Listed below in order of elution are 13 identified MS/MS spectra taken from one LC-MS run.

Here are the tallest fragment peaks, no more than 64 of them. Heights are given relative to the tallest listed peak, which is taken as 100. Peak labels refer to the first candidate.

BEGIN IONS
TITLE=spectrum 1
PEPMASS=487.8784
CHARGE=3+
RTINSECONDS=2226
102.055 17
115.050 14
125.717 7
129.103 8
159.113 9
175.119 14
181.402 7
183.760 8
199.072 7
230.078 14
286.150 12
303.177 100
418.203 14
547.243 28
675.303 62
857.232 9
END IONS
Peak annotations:
- 102.055: immonium E
- 115.050: b2
- 175.119: y1
- 230.078: internal-ND
- 286.150: y2-NH3
- 303.177: y2
- 418.203: y3
- 547.243: y4
- 675.303: y6
Proposed sequence: GGESVNDQGAEDQR 0.90
Mods: none
Molecular formula: C55H88N20O27
Monoisotopic mass: 1460.6128 Da
Matched intensity: 83%
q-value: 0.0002

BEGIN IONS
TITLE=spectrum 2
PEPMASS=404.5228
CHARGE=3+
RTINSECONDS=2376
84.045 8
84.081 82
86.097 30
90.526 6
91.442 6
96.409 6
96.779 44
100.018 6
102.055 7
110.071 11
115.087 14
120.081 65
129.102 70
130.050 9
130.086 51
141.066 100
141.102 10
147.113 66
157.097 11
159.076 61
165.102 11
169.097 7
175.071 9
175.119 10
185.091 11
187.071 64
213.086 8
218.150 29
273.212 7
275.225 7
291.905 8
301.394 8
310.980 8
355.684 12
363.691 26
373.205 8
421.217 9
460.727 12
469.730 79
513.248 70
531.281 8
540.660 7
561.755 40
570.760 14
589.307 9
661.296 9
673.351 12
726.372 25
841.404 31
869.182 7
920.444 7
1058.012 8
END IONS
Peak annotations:
- 84.045: immonium E-H2O
- 84.081: immonium K-NH3
- 86.097: immonium L/I
- 102.055: immonium E
- 110.071: immonium H
- 129.102: y1-H2O
- 130.086: y1-NH3
- 147.113: y1
- 157.097: internal-SP-CO
- 159.076: a2
- 185.091: internal-SP
- 187.071: b2
- 213.086: internal-PD
- 218.150: y2
- 363.691: y6++
- 460.727: y8-H2O++
- 469.730: y8++
- 513.248: y9++
- 561.755: y10-H2O++
- 570.760: y10++
- 726.372: y6
- 841.404: y7
- 920.444: y8-H2O
Proposed sequence: ADSPDHEELAK 0.99
Mods: none
Molecular formula: C50H78N14O21
Monoisotopic mass: 1210.5466 Da
Matched intensity: 65%
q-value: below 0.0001

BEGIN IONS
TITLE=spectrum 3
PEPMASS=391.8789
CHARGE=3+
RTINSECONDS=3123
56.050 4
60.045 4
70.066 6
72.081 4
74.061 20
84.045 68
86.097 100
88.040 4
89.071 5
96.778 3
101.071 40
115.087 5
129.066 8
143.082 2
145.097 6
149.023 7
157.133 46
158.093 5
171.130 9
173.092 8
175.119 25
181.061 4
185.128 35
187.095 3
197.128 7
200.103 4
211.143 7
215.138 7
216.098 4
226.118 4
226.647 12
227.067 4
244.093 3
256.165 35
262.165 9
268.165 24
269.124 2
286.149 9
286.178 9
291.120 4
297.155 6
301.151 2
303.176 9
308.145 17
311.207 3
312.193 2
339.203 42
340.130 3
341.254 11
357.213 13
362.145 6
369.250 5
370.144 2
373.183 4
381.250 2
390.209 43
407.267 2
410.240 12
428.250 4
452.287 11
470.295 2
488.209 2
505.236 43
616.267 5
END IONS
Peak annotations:
- 60.045: immonium S
- 74.061: immonium T
- 84.045: immonium Q-NH3
- 86.097: immonium L/I
- 88.040: immonium D
- 101.071: immonium Q
- 115.087: internal-AA-CO
- 143.082: internal-AA
- 145.097: internal-TA-CO
- 157.133: a2
- 158.093: y1-NH3
- 173.092: internal-TA
- 175.119: y1
- 185.128: b2
- 187.095: y3-NH3++
- 197.128: internal-IT-H2O
- 200.103: internal-AQ
- 215.138: internal-IT
- 216.098: internal-SQ
- 244.093: internal-QD
- 256.165: b3
- 268.165: internal-AIT-H2O
- 286.149: y2-NH3
- 286.178: internal-AIT
- 301.151: internal-TAQ
- 303.176: y2
- 308.145: y5-H2O++
- 341.254: a4
- 357.213: internal-AAIT
- 369.250: b4
- 373.183: y3-NH3
- 390.209: y3
- 452.287: b5-H2O
- 470.295: b5
- 488.209: y4-NH3
- 505.236: y4
- 616.267: y5-NH3
Proposed sequence: LAAITAQDSQR 0.99
Mods: none
Molecular formula: C48H84N16O18
Monoisotopic mass: 1172.6149 Da
Matched intensity: 79%
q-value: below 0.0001

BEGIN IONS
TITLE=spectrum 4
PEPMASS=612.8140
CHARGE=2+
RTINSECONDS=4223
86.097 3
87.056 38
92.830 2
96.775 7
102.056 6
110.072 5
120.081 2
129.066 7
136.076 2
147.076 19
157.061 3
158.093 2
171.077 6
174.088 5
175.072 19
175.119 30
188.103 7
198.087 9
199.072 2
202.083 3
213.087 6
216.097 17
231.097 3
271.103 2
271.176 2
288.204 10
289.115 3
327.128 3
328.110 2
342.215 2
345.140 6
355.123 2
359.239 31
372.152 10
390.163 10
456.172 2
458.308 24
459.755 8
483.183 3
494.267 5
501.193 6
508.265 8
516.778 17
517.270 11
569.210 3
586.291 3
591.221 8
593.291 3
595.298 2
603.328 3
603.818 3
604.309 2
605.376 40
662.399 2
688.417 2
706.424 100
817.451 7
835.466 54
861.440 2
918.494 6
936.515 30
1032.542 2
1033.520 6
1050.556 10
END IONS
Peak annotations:
- 86.097: immonium L/I
- 87.056: immonium N
- 102.056: immonium E
- 120.081: immonium F
- 147.076: a2
- 157.061: b2-H2O
- 158.093: y1-NH3
- 174.088: internal-SN-CO
- 175.072: b2
- 175.119: y1
- 188.103: internal-NT-CO
- 198.087: internal-NT-H2O
- 202.083: internal-SN
- 213.087: internal-TE-H2O
- 216.097: internal-NT
- 231.097: internal-TE
- 271.103: b3-H2O
- 271.176: y2-NH3
- 288.204: y2
- 289.115: b3
- 327.128: internal-NTE-H2O
- 342.215: y3-NH3
- 345.140: internal-NTE
- 359.239: y3
- 372.152: b4-H2O
- 390.163: b4
- 458.308: y4
- 459.755: y8-H2O++
- 501.193: b5-H2O
- 516.778: y9-H2O++
- 517.270: y9-NH3++
- 605.376: y5
- 688.417: y6-H2O
- 706.424: y6
- 817.451: y7-H2O
- 835.466: y7
- 936.515: y8
- 1032.542: y9-H2O
- 1050.556: y9
Proposed sequence: SSNTETFVAIR 0.99
Mods: none
Molecular formula: C52H85N15O19
Monoisotopic mass: 1223.6146 Da
Matched intensity: 85%
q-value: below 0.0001

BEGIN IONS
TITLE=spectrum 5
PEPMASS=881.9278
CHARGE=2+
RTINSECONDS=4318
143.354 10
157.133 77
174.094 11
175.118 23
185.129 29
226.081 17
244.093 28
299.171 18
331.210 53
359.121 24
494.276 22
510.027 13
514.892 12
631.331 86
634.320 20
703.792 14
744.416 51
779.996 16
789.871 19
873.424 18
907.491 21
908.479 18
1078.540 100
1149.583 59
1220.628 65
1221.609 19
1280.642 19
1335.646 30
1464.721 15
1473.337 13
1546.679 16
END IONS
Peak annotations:
- 157.133: a2
- 175.118: y1
- 185.129: b2
- 226.081: internal-NE-H2O
- 244.093: internal-NE
- 299.171: b3
- 331.210: y3
- 359.121: internal-NED
- 494.276: y4
- 631.331: y5
- 744.416: y6
- 789.871: y14++
- 873.424: precursor-NH3++
- 907.491: y7
- 1078.540: y9
- 1149.583: y10
- 1220.628: y11
- 1335.646: y12
Proposed sequence: AINEDAAGNYIHYGVR 0.99
Mods: none
Molecular formula: C77H115N23O25
Monoisotopic mass: 1761.8434 Da
Matched intensity: 79%
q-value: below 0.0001

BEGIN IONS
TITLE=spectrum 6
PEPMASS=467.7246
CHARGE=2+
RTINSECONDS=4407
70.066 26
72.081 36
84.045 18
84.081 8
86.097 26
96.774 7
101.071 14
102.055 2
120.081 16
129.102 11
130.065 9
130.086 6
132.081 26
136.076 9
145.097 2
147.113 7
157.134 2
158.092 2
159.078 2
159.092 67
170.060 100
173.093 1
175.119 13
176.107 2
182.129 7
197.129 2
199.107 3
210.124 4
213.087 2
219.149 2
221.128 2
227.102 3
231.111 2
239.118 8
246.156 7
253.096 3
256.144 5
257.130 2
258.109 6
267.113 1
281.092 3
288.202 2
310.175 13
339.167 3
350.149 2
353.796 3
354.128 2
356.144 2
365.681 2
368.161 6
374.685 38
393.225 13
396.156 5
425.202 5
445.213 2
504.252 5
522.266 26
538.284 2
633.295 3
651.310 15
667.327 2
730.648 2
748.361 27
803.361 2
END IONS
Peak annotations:
- 70.066: immonium P
- 84.045: immonium E-H2O
- 102.055: immonium E
- 120.081: immonium F
- 158.092: y1-NH3
- 159.092: immonium W
- 175.119: y1
- 199.107: internal-PE-CO
- 227.102: internal-PE
- 246.156: y2
- 256.144: a2
- 356.144: internal-PEE
- 365.681: y6-H2O++
- 374.685: y6++
- 393.225: y3
- 504.252: y4-H2O
- 522.266: y4
- 633.295: y5-H2O
- 651.310: y5
- 748.361: y6
Proposed sequence: WPEEFAR 0.99
Mods: none
Molecular formula: C44H59N11O12
Monoisotopic mass: 933.4345 Da
Matched intensity: 45%
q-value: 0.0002

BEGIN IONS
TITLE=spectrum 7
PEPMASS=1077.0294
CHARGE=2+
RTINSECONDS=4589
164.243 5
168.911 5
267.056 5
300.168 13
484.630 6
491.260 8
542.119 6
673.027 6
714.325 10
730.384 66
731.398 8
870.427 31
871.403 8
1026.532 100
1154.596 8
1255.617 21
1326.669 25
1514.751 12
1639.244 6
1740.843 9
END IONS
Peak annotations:
- 300.168: b2
- 491.260: y5
- 730.384: y8
- 870.427: y18++
- 1026.532: y11
- 1154.596: y12
- 1255.617: y13
- 1326.669: y14
- 1514.751: y16
Proposed sequence: LWNPQGMATQPAQPAAGTSAR 0.90
Mods: none
Molecular formula: C92H145N29O29S
Monoisotopic mass: 2152.0484 Da
Matched intensity: 79%
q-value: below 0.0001

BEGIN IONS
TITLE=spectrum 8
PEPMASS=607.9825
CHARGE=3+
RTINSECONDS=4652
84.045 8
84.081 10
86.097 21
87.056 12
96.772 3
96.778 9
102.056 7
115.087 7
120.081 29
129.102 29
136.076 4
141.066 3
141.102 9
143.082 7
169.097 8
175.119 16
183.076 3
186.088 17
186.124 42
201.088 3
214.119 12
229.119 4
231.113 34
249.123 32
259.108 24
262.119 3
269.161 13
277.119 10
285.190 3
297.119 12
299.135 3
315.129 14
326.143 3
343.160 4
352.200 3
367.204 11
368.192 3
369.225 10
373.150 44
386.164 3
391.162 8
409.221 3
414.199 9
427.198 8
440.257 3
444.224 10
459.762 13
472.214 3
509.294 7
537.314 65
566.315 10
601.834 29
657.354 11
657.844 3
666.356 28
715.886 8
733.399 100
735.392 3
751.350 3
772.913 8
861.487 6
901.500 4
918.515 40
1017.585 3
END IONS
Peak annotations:
- 84.045: immonium E-H2O
- 86.097: immonium L/I
- 102.056: immonium E
- 115.087: a2
- 143.082: b2
- 175.119: y1
- 269.161: y5++
- 297.119: b4-H2O
- 315.129: b4
- 352.200: y3-NH3
- 369.225: y3
- 386.164: b5
- 440.257: y4
- 537.314: y5
Proposed sequence: AAGDAPLSGTETTLPAPPR 0.90
Mods: none
Molecular formula: C78H128N22O28
Monoisotopic mass: 1820.9268 Da
Matched intensity: 22%
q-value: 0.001

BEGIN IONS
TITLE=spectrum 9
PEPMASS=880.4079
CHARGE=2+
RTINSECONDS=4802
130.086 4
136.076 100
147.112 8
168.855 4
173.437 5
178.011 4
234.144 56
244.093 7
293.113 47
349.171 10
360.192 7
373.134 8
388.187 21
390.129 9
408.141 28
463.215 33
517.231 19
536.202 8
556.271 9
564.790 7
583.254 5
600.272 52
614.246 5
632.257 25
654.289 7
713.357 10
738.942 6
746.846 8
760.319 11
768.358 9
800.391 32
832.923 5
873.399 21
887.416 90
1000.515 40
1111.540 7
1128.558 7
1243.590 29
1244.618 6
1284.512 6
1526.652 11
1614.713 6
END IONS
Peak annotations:
- 130.086: y1-NH3
- 136.076: immonium Y
- 147.112: y1
- 234.144: y2
- 244.093: internal-DQ
- 293.113: internal-YE
- 349.171: y3
- 360.192: a3
- 373.134: internal-EDQ
- 388.187: b3
- 390.129: internal-YED-H2O
- 408.141: internal-YED
- 463.215: y4
- 517.231: b4
- 536.202: internal-YEDQ
- 556.271: y10-NH3++
- 564.790: y10++
- 583.254: y5-NH3
- 600.272: y5
- 614.246: b5-H2O
- 632.257: b5
- 713.357: y6
- 760.319: b6
- 768.358: y13++
- 800.391: y7
- 873.399: b7
- 887.416: y8
- 1000.515: y9
- 1111.540: y10-NH3
- 1128.558: y10
- 1243.590: y11
Proposed sequence: [Gln->pyro-Glu]-QIYEDQLSSLHNDSK 0.99
Mods: cyclisation to pyroglutamate on the N-terminus
Molecular formula: C75H114N20O29
Monoisotopic mass: 1758.8061 Da
Matched intensity: 91%
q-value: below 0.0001

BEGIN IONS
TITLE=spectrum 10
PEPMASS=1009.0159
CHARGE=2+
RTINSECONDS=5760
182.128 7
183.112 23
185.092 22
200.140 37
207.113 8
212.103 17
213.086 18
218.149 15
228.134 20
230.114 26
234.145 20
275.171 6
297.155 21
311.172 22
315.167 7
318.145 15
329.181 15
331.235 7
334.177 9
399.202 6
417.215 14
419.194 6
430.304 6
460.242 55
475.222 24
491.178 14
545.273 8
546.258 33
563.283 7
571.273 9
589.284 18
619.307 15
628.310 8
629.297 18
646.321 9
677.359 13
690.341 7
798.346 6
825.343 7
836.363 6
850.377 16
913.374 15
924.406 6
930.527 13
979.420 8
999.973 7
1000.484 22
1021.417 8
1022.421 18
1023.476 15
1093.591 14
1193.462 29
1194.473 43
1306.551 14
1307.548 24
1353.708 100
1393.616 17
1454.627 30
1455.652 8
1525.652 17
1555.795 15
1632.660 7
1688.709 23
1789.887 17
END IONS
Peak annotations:
- 200.140: a2
- 218.149: y2
- 228.134: b2
- 297.155: b3-H2O
- 315.167: b3
- 331.235: y3
- 334.177: internal-VSF
- 430.304: y4
- 545.273: b5-H2O
- 546.258: b5-NH3
- 563.283: b5
- 646.321: b6-H2O
- 677.359: y12++
- 930.527: y9
- 1093.591: y10
- 1353.708: y12
- 1555.795: y14
- 1789.887: y16
Proposed sequence: QVSFTTPYYENSAVVIAK 0.99
Mods: none
Molecular formula: C93H141N21O29
Monoisotopic mass: 2016.0204 Da
Matched intensity: 32%
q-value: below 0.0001
Looks chimeric with: QTVYAFLGDGEMDEPESK, 2+, precursor 1008.45. Ions: b2 230.114, y2 234.145, b3 329.181, y4 460.242, y5 589.284, y9 1021.417, y11 1193.462, y12 1306.551

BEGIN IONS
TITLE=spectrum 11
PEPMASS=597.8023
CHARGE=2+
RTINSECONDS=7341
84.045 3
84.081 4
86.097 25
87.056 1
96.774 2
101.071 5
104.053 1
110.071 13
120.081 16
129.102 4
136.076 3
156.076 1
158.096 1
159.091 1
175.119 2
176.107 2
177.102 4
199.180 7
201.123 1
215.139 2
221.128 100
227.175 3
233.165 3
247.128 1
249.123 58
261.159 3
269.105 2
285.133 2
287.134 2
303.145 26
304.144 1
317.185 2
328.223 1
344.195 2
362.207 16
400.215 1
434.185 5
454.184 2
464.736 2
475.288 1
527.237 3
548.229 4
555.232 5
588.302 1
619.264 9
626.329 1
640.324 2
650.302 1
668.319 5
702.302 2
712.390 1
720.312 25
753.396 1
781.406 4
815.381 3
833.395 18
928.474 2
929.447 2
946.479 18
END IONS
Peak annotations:
- 86.097: immonium L/I
- 87.056: immonium N
- 104.053: immonium M
- 110.071: immonium H
- 120.081: immonium F
- 199.180: internal-LL-CO
- 215.139: internal-LT
- 221.128: a2
- 227.175: internal-LL
- 233.165: internal-FL-CO
- 249.123: b2
- 261.159: internal-FL
- 269.105: internal-MH
- 285.133: y2-H2O
- 287.134: internal-TAN
- 303.145: y2
- 328.223: internal-LLT
- 344.195: b3-H2O
- 362.207: b3
- 400.215: internal-LTAN
- 434.185: y3
- 454.184: internal-ANMH
- 464.736: y8-H2O++
- 475.288: b4
- 548.229: y4
- 619.264: y5
- 702.302: y6-H2O
- 720.312: y6
- 815.381: y7-H2O
- 833.395: y7
- 928.474: y8-H2O
- 929.447: y8-NH3
- 946.479: y8
Proposed sequence: TFLLTANMHF 0.99
Mods: none
Molecular formula: C56H83N13O14S
Monoisotopic mass: 1193.5903 Da
Matched intensity: 85%
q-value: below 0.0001

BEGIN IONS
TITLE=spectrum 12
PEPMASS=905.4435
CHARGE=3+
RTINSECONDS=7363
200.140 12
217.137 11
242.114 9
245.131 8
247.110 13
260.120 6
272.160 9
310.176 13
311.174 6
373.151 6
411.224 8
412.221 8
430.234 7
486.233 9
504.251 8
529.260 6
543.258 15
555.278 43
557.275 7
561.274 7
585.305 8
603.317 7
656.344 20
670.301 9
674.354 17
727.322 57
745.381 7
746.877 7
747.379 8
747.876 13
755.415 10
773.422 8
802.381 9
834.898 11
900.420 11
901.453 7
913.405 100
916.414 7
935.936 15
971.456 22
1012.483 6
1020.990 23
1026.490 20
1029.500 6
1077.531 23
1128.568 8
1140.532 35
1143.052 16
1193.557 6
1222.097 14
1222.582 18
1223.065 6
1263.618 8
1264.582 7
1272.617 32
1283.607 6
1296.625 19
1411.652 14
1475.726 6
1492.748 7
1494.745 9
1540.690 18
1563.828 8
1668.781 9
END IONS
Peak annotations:
- 217.137: internal-ML-CO
- 245.131: internal-ML
- 272.160: b3
- 310.176: y2
- 311.174: b4-H2O
- 411.224: y3
- 412.221: b5-H2O
- 430.234: b5
- 543.258: b6-H2O
- 555.278: y5
- 561.274: b6
- 656.344: b7-H2O
- 670.301: y6
- 674.354: b7
- 727.322: y7
- 755.415: b8-H2O
- 773.422: b8
- 834.898: y15++
- 900.420: y16++
- 913.405: y8
- 935.936: y17++
- 971.456: y18++
- 1012.483: y19-NH3++
- 1020.990: y19++
- 1026.490: y9
- 1077.531: y20++
- 1140.532: y10
- 1143.052: y21++
- 1222.097: y23++
- 1222.582: y11-NH3
- 1272.617: y24++
- 1296.625: y12
- 1411.652: y13
- 1475.726: b15
- 1540.690: y14
- 1668.781: y15
Proposed sequence: AVTGTMLVAAMKEDGVNIWGDGSTYK 0.99
Mods: none
Molecular formula: C118H188N30O39S2
Monoisotopic mass: 2713.3091 Da
Matched intensity: 75%
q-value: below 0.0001

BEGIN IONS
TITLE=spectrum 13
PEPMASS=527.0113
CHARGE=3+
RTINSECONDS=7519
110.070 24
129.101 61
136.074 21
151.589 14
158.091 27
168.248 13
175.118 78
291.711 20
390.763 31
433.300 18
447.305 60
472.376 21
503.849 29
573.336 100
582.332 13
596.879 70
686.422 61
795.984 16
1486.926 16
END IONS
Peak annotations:
- 158.091: y1-NH3
- 175.118: y1
- 390.763: b7++
- 447.305: b8++
- 503.849: b9++
- 573.336: y5
- 596.879: b11++
- 686.422: y6
Proposed sequence: RRVVVGLLLGEVIR 0.90
Mods: none
Molecular formula: C71H131N23O17
Monoisotopic mass: 1578.0093 Da
Matched intensity: 66%
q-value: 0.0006

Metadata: The study covers Escherichia coli and Bacillus subtilis subsp. subtilis 6051-HGW. Protein cleavage by trypsin. For these measurements the instrument was Q Exactive Plus and fragmentation was done by HCD.